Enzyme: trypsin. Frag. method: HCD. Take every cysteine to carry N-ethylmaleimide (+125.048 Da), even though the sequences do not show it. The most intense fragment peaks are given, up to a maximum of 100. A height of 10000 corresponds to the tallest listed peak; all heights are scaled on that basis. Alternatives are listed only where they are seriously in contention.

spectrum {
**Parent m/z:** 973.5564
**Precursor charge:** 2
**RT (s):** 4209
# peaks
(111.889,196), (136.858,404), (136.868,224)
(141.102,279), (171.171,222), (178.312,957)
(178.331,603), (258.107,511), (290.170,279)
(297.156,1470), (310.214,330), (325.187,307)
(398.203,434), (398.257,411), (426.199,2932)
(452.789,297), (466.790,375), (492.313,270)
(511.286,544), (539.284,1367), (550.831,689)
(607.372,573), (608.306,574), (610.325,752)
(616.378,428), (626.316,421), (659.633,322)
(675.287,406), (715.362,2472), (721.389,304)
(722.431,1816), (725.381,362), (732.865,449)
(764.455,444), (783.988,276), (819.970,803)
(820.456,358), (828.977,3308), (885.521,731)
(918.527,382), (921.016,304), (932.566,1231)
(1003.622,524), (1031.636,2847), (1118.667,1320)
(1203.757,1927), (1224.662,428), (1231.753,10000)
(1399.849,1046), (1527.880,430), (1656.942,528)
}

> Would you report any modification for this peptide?
None to report.

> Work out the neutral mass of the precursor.
(m/z − 1.00728) × 2 = 1945.098 Da.

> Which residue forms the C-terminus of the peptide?
S = serine.

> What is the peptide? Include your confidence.
1. IAGRPVQPIVSLPAQEIAS	firm

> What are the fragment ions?
1231.75 (b12), 828.98 (b16^2+), 426.20 (int(PAQE)), 1031.64 (b10), 715.36 (y7), 1203.76 (a12), 722.43 (b7), 297.16 (int(PAQ)), 539.28 (int(PAQEI)), 1118.67 (b11), 932.57 (b9), 1399.85 (b14), 819.97 (b16-H2O^2+), 885.52 (b17^2+), 550.83 (b11-H2O^2+), 607.37 (b12-H2O^2+), 1656.94 (b16), 258.11 (int(QE)), 764.46 (b15^2+), 1527.88 (b15), 616.38 (b12^2+), 398.26 (b4), 466.79 (b9^2+), 820.46 (b16-NH3^2+), 310.21 (int(PIV)), 325.19 (int(PVQ)), 290.17 (y3)

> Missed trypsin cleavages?
No missed sites.